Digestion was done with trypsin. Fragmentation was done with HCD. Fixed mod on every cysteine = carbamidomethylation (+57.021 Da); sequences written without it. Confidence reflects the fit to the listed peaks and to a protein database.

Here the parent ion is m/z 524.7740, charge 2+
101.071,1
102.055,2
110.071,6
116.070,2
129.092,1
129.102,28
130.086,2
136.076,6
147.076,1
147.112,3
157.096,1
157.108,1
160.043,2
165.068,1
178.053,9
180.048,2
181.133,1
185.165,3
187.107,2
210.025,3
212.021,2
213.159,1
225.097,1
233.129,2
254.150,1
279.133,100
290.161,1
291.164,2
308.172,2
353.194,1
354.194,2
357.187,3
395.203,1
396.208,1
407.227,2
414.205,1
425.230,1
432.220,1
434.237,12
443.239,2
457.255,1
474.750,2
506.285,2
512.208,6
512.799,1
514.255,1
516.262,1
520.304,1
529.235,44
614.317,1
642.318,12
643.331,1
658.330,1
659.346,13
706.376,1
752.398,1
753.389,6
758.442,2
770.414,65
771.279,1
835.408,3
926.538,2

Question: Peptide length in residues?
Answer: Its length is 9 residues.

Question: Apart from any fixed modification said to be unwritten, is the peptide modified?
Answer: No modification to report.

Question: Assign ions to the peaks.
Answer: [(102.055, "immonium E"), (136.076, "immonium Y"), (279.133, "y2"), (357.187, "b3"), (407.227, "y3"), (414.205, "b4"), (425.230, "b8-H2O++"), (434.237, "b8++"), (512.208, "b5-NH3"), (516.262, "precursor-NH3++"), (529.235, "b5"), (642.318, "b6"), (752.398, "b7-H2O"), (753.389, "b7-NH3"), (770.414, "b7")]

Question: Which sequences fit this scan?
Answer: {"RAEGDIKPY": 0.99}